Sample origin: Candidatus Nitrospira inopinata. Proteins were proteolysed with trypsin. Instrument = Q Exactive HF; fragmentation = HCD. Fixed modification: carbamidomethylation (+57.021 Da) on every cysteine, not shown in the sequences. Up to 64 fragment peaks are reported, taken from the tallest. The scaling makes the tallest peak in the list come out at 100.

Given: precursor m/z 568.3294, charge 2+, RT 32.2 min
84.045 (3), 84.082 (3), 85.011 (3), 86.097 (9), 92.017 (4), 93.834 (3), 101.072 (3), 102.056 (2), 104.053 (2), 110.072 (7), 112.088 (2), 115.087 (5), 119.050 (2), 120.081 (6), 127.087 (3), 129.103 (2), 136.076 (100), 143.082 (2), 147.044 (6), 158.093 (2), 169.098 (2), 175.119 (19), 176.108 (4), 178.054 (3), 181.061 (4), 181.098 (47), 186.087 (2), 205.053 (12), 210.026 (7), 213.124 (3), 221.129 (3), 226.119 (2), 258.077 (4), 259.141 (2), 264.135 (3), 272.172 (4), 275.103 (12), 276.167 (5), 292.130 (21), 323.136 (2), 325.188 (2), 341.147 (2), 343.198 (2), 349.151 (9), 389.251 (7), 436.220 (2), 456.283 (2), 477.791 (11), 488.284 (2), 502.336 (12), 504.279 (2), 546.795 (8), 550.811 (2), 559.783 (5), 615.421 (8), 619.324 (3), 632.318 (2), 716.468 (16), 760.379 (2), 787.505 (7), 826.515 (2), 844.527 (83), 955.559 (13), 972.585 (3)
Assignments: y1 175.119 | y2 276.167 | y3 389.251 | y4 502.336 | y5 615.421 | y6 716.468 | y7 787.505 | y8 844.527 | y9 972.585 | b2 292.130 | b3 349.151 | y1-NH3 158.093 | y2-NH3 259.141 | y8-H2O 826.515 | y9-NH3 955.559 | y9-H2O++ 477.791 | b2-NH3 275.103 | a2 264.135 | internal QG 186.087 | internal GATI 343.198 | imm Q-NH3 84.045 | imm L/I 86.097 | imm Q 101.072 | imm R-NH3 112.088 | imm Y 136.076
Peptide: YQGATILLTR
Assignment confidence: 99%
Elemental formula: C51H86N14O15
Precursor error: +4.0 ppm
Matched intensity: 66%
Bond coverage: 9 of 9
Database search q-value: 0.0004
From protein: 3-isopropylmalate dehydratase small subunit (leuD, A0A0S4KR39)
Protein positions: 65-74
Order taken from the database: none